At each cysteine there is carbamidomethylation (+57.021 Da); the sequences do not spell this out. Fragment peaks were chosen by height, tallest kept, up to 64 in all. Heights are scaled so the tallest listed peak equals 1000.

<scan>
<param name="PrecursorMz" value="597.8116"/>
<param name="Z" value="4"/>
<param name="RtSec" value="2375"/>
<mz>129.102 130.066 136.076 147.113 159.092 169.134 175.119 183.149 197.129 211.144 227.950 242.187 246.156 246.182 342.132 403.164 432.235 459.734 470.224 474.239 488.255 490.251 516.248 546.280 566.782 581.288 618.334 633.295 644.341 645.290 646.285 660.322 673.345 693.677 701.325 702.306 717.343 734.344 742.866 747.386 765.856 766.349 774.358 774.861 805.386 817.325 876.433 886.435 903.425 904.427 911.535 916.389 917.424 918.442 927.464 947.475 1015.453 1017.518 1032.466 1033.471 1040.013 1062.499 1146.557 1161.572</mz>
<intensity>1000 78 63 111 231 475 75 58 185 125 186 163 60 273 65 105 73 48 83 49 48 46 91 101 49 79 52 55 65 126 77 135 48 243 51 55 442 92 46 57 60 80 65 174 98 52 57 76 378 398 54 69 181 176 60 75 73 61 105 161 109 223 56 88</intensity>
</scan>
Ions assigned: y1 +K (147.113), y2 +V (246.182), y4 +ED (490.251), y6 +EK (747.386), y7 +E (876.433), y8 +A (947.475), y8^2 (474.239), y9 +D (1062.499), y10 +V (1161.572), y10^2 (581.288), y12^2 +AL (673.345), y18^2 (1040.013), y18^3 (693.677), b2 +IP (211.144), y1-H2O (129.102), y16-NH3^2 (918.442), a2 (183.149), internal PED (342.132), internal PEDK (470.224), Imm-Y (136.076)
Top candidate: IPVPEDKYTALVDAEEKEDVK, very strong
PTMs: none | Monoisotopic mass: 2387.2108 Da | Precursor mass error: +2.7 ppm | Matched intensity: 36% | Measured neutral mass: 2387.217 Da | Order not shown by the fragments: I1-P2, P4-T9, A10-L11, E16-K17, E18-D19
Looks chimeric with: LKPGTM[Oxidation]IEWGNNWAR (3+, m/z 596.97): y1 (175.119), b2 (242.187), y2 (246.156), y3 (432.235), y4 (546.280), b6 (644.341), y5 (660.322), y6 (717.343), y7 (903.425), y8 (1032.466)

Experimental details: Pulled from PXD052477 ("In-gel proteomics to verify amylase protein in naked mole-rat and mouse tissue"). Organisms in this study: Mus musculus and Heterocephalus glaber. Experimental condition: extract: in-gel tryptic digest. Protease for the digest: trypsin. Mass spectrometer: Orbitrap Exploris 480. Fragmentation method: HCD.